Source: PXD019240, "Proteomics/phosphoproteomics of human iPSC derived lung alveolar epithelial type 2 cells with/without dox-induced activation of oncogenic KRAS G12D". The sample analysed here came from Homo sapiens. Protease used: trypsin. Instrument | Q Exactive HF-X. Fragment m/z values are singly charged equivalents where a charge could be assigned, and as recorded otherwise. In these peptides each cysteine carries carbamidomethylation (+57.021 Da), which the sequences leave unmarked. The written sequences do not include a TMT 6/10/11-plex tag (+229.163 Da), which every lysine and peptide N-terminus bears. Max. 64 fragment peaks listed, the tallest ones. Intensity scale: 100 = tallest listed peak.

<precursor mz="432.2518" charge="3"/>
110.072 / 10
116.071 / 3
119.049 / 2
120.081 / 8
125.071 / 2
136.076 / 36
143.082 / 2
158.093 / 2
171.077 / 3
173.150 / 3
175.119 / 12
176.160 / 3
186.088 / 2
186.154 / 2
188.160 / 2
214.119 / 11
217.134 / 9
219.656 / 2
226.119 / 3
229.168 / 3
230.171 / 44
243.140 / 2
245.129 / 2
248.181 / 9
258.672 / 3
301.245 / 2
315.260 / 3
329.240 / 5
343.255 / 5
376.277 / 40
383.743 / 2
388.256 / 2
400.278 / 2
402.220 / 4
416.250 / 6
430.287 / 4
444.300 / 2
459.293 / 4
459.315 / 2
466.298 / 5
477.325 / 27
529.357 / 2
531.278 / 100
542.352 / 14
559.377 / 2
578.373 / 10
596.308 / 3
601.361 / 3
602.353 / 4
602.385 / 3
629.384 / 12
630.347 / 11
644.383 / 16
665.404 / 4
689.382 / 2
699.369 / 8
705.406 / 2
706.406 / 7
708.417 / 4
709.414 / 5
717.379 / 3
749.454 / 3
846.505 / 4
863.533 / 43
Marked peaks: [(376.277, "y1"), (477.325, "y2"), (578.373, "y3"), (665.404, "y4"), (416.250, "b1"), (531.278, "b2"), (630.347, "b3"), (717.379, "b4"), (459.315, "y2-H2O"), (699.369, "b4-H2O"), (388.256, "a1"), (602.353, "a3"), (689.382, "a4"), (230.171, "whole tag")]
Match: WDVSTTK
Estimated confidence: confident
Competing matches: none found
Chemical formula: C53[13C]8H97N11[15N]2O17; Precursor mass error: +0.1 ppm; Matched intensity: 47%; Stretches of unproven order: none